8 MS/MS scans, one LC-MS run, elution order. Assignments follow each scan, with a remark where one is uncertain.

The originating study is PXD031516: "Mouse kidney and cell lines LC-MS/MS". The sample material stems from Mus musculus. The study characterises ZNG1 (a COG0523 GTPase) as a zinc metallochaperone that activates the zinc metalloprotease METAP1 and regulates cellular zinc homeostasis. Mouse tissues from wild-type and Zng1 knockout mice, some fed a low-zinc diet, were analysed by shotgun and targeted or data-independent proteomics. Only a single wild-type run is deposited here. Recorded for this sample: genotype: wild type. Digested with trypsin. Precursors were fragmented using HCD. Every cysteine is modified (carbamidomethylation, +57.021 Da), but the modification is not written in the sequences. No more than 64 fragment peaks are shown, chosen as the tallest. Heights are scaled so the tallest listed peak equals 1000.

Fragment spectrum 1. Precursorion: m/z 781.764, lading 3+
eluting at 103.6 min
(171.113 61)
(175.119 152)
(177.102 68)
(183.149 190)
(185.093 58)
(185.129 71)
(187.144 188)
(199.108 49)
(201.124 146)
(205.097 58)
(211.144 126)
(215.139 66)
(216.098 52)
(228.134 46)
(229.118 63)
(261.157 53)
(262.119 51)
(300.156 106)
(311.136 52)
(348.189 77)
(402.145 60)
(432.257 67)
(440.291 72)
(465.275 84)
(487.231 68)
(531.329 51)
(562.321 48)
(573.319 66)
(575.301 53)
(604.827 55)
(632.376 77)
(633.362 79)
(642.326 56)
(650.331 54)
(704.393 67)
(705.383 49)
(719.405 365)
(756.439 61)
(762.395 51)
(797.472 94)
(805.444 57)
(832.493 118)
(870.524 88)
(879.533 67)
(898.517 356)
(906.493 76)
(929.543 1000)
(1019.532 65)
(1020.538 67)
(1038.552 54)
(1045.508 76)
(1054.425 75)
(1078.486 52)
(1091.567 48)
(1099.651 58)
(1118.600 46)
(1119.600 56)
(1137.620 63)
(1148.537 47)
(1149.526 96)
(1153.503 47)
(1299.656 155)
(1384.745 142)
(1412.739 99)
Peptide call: TPGYRPLLPSCGLPLSTVSAVR picked at isotope +2
ID confidence: 99%
Annotation:
a(2)	171.113
y(1)	175.119
internal PL-CO	183.149
internal PS	185.093
b(2)	199.108
internal LS	201.124
internal PL	211.144
a(3)	228.134
internal PSCG	402.145
y(4)	432.257
y(9)²⁺	465.275
y(5)	531.329
b(5)	575.301
y(6)	632.376
b(12)²⁺	650.331
y(7)	719.405
y(8)	832.493
a(8)	870.524
b(8)	898.517
y(9)	929.543
y(11)	1099.651
b(12)	1299.656
a(13)	1384.745
b(13)	1412.739

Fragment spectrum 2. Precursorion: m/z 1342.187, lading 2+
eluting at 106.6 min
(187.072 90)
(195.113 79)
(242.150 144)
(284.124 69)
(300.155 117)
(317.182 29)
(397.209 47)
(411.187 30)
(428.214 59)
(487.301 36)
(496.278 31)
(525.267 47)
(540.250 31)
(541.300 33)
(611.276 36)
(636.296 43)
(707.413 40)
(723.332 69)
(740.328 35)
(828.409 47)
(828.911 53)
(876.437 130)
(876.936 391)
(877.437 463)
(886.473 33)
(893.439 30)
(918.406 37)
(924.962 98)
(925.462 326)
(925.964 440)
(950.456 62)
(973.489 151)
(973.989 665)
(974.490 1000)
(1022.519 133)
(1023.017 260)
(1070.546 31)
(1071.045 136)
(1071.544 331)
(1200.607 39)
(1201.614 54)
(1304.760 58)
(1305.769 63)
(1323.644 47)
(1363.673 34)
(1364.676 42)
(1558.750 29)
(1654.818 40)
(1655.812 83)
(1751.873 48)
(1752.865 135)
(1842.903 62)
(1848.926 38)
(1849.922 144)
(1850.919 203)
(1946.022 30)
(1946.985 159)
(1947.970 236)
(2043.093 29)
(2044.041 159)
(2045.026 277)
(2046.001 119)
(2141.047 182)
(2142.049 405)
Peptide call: GELQLPPPPPPGHYGAWAAQ(deam)ELQAR picked at isotope +2
ID confidence: 80%
Annotation:
b(2)	187.072
b(3)	300.155
b(4)-NH3	411.187
b(4)	428.214
y(4)	487.301
b(5)	541.300
y(15)²⁺	828.409
y(15)²⁺ 13C	828.911
y(16)²⁺	876.936
y(16)²⁺ 13C	877.437
b(18)-NH3²⁺	924.962
y(17)²⁺	925.462
y(17)²⁺ 13C	925.964
y(18)²⁺	973.989
y(18)²⁺ 13C	974.490
y(19)²⁺	1022.519
y(19)²⁺ 13C	1023.017
y(20)²⁺	1071.045
y(20)²⁺ 13C	1071.544
y(11)	1201.614
y(12)	1364.676
y(14)	1558.750
y(15)	1655.812
y(16)	1752.865
b(18)-NH3	1848.926
y(17)	1849.922
y(17) 13C	1850.919
y(18)	1946.985
y(19)	2044.041
y(20)	2141.047
y(20) 13C	2142.049

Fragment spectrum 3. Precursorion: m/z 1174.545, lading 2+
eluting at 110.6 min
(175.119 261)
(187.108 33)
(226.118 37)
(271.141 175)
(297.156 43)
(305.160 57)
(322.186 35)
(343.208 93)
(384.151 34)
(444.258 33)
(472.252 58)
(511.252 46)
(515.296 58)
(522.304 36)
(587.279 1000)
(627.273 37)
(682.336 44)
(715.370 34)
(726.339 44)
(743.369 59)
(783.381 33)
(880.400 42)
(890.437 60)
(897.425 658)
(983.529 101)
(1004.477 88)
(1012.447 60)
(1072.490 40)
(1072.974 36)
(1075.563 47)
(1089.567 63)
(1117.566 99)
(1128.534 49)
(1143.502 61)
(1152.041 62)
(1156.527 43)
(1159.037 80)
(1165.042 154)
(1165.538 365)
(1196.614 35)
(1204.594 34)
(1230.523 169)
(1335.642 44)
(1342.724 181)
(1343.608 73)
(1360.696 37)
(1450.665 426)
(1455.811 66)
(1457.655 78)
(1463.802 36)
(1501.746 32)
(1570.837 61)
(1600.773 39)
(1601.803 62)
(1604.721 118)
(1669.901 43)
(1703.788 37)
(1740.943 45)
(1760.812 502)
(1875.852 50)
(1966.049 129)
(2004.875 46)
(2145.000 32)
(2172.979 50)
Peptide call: SVREDGVFNISMDNTCSLFR picked at isotope +1
ID confidence: 99%
Annotation:
y(1)	175.119
b(2)	187.108
y(2)-NH3	305.160
y(2)	322.186
b(3)	343.208
a(4)	444.258
b(4)	472.252
y(4)	522.304
b(5)	587.279
b(6)-NH3	627.273
y(5)	682.336
a(7)	715.370
b(7)-NH3	726.339
b(7)	743.369
y(6)	783.381
y(7)-NH3	880.400
b(8)	890.437
y(7)	897.425
b(9)	1004.477
y(8)	1012.447
y(18)-NH3²⁺	1072.490
a(10)	1089.567
b(10)	1117.566
y(9)	1143.502
parent-H2O²⁺	1165.042
parent-NH3²⁺	1165.538
b(11)	1204.594
y(10)	1230.523
b(12)	1335.642
y(11)	1343.608
b(13)	1450.665
y(12)	1457.655
y(13)	1604.721
y(14)	1703.788
y(15)	1760.812
y(16)	1875.852
y(17)	2004.875
b(19)	2172.979

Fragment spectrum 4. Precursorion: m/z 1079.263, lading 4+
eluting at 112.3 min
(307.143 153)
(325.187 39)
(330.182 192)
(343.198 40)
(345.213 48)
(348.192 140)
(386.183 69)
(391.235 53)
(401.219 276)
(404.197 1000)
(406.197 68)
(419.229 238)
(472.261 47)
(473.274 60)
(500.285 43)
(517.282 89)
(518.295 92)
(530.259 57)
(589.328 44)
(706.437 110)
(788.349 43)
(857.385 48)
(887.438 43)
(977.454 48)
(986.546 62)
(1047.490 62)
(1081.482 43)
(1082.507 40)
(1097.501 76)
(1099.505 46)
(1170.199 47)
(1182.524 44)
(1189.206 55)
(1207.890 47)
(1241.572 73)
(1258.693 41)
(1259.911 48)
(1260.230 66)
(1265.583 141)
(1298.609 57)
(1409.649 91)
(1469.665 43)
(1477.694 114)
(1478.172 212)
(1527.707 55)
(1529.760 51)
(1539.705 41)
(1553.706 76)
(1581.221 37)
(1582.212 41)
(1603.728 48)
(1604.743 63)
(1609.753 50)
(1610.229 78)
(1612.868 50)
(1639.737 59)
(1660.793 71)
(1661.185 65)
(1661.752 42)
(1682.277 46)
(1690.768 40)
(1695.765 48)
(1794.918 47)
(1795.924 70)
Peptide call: FVTAVATGGPDNQVHFEGYQVSNQCMALVRDECLLPCK picked at isotope +3
ID confidence: 35%
Competing matches: FVTAVATGGPDNQVHFEGYQVSN(deam)QCMALVRDECLLPCK picked at isotope +2 (prob. 30%); FVTAVATGGPDNQVHFEGYQ(deam)VSNQCMALVRDECLLPCK picked at isotope +2 (prob. 15%); FVTAVATGGPDNQVHFEGYQVSNQ(deam)CMALVRDECLLPCK picked at isotope +2 (prob. 5%)
Deamidation and a 13C precursor both add about 1 Da.
Annotation (top candidate):
y(2)	307.143
b(3)-H2O	330.182
internal TAVA	343.198
b(3)	348.192
y(3)-H2O	386.183
a(4)	391.235
b(4)-H2O	401.219
y(3)	404.197
b(4)	419.229
b(5)-H2O	500.285
y(4)	517.282
b(5)	518.295
b(6)	589.328
y(17)²⁺	1047.490
y(31)³⁺	1207.890
y(32)³⁺	1241.572
b(34)³⁺	1265.583
y(24)²⁺	1477.694
y(26)-H2O²⁺	1582.212
y(27)-NH3²⁺	1639.737

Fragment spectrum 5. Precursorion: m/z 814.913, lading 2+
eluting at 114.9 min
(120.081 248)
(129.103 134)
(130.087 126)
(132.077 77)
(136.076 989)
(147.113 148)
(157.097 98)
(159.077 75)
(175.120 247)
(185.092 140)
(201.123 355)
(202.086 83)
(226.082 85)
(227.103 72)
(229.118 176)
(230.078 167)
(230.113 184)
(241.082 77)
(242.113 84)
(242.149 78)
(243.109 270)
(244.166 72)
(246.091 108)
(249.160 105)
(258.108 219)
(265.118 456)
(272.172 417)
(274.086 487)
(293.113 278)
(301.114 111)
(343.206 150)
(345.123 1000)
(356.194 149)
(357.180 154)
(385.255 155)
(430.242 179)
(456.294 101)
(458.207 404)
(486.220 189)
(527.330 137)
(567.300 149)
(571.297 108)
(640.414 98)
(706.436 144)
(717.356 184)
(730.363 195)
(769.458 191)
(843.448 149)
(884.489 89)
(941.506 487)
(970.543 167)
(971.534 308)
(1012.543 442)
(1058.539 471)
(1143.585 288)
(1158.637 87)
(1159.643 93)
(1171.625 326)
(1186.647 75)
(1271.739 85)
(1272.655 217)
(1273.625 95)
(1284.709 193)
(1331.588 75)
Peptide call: (fo)-NMALLSQLYHSPAR
ID confidence: 85%
Annotation:
Imm-Y	136.076
y(1)	175.120
a(2)	246.091
b(2)	274.086
y(3)	343.206
b(3)	345.123
y(4)	430.242
b(4)	458.207
y(5)	567.300
b(5)	571.297
y(6)	730.363
y(7)	843.448
y(9)	1058.539
y(10)	1171.625
y(11)	1284.709

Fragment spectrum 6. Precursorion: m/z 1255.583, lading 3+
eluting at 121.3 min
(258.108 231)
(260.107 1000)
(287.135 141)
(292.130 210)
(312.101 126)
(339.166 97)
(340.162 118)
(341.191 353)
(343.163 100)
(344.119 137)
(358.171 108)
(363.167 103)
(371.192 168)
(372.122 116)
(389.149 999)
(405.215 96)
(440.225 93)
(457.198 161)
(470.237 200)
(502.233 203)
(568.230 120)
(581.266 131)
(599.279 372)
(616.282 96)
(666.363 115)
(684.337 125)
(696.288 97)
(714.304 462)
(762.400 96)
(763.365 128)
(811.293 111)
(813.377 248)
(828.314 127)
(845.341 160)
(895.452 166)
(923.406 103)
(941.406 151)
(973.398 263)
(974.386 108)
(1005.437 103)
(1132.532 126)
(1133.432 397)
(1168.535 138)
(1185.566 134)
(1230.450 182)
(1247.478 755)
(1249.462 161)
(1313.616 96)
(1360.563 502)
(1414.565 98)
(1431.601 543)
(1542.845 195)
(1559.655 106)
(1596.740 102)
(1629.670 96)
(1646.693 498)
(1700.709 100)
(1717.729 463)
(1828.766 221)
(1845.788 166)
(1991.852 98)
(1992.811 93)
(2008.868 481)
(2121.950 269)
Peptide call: MQELNNDINLQQTVIYQASQALNCCVDEEHGK picked at isotope +2
ID confidence: 98%
Annotation:
internal QE	258.108
b(2)	260.107
internal QAS	287.135
internal YQ	292.130
internal QQT-H2O	340.162
y(3)	341.191
internal NDI	343.163
internal NND	344.119
internal QQT	358.171
internal YQA	363.167
internal QEL	371.192
b(3)-NH3	372.122
b(3)	389.149
internal IYQ	405.215
y(4)	470.237
b(4)	502.233
y(5)-H2O	581.266
y(5)	599.279
b(5)	616.282
y(6)-H2O	696.288
y(6)	714.304
y(7)	813.377
b(7)-NH3	828.314
b(7)	845.341
y(16)²⁺	923.406
b(8)-NH3	941.406
y(8)	973.398
y(9)	1133.432
b(10)-NH3	1168.535
b(10)	1185.566
y(10)-NH3	1230.450
y(10)	1247.478
b(11)	1313.616
y(11)	1360.563
y(12)-NH3	1414.565
y(12)	1431.601
y(13)	1559.655
y(14)-NH3	1629.670
y(14)	1646.693
y(15)-NH3	1700.709
y(15)	1717.729
y(16)-NH3	1828.766
y(16)	1845.788
y(17)-NH3	1991.852
y(17)	2008.868
y(18)	2121.950

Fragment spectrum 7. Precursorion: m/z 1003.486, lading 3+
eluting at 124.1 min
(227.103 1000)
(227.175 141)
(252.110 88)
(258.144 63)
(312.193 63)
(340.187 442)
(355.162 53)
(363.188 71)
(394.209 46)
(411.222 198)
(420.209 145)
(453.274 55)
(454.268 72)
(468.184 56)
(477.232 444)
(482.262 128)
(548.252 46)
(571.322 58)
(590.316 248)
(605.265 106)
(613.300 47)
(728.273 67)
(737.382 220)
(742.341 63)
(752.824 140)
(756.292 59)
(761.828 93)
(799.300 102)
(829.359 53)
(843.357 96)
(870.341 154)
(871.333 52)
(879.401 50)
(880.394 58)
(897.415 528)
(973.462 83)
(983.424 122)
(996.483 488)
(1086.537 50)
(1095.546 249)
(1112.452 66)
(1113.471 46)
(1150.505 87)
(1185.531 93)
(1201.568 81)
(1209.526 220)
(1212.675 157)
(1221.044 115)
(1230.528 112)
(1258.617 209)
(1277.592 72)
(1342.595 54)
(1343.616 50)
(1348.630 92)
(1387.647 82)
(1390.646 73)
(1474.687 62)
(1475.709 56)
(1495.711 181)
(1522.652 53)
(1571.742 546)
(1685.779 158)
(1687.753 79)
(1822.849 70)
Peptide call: LLPEIAAMESEHNPSEYVVCFLGGSEK picked at isotope +2
ID confidence: 99%
Annotation:
internal PE	227.103
b(2)	227.175
internal HN	252.110
y(2)-H2O	258.144
internal LPE	340.187
y(3)	363.188
internal PEIA	411.222
y(4)	420.209
b(4)	453.274
internal SEHN	468.184
y(5)	477.232
internal PEIAA	482.262
y(6)	590.316
internal PEIAAM	613.300
y(7)	737.382
y(8)-H2O	879.401
y(8)-NH3	880.394
y(8)	897.415
y(9)	996.483
y(10)	1095.546
y(21)²⁺	1185.531
y(22)²⁺	1221.044
y(11)	1258.617
y(23)²⁺	1277.592
y(12)	1387.647
y(25)²⁺	1390.646
y(13)	1474.687
y(14)	1571.742
y(15)	1685.779
y(16)	1822.849

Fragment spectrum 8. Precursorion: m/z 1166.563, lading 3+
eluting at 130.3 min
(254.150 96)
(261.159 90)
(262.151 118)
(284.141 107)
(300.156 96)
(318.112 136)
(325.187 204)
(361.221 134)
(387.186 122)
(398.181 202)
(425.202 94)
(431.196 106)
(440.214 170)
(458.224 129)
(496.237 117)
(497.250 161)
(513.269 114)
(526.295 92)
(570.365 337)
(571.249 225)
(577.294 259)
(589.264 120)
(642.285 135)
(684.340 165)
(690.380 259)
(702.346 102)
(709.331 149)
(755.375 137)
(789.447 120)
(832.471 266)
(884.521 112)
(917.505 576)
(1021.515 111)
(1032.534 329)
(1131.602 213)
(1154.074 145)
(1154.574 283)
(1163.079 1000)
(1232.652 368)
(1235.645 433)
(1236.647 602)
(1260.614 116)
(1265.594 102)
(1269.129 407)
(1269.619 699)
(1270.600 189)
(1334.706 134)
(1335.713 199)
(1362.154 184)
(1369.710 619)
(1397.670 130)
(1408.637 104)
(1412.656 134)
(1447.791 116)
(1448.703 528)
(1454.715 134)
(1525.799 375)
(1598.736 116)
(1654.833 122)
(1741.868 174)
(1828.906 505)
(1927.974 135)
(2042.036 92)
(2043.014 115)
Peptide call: GTLDAMLAGEPDPWNVSSEGVHTVDQVLSEVSR picked at isotope +2
ID confidence: 99%
Annotation:
b(3)-H2O	254.150
y(2)	262.151
internal PW	284.141
internal LDA	300.156
internal DAM	318.112
y(3)	361.221
b(4)	387.186
internal PWN	398.181
internal LDAM	431.196
b(5)-H2O	440.214
b(5)	458.224
internal PWNV	497.250
b(6)-H2O	571.249
y(5)	577.294
b(6)	589.264
b(7)-H2O	684.340
y(6)	690.380
b(7)	702.346
internal PDPWNV	709.331
b(8)-H2O	755.375
y(7)	789.447
y(8)	917.505
y(19)²⁺	1021.515
y(9)	1032.534
y(10)	1131.602
y(21)-H2O²⁺	1154.074
y(21)-NH3²⁺	1154.574
y(21)²⁺	1163.079
y(11)	1232.652
y(23)-NH3²⁺	1260.614
y(23)²⁺	1269.129
y(25)²⁺	1362.154
y(12)	1369.710
y(26)²⁺	1397.670
y(14)	1525.799
y(15)	1654.833
y(16)	1741.868
y(17)	1828.906
y(18)	1927.974
y(19)	2042.036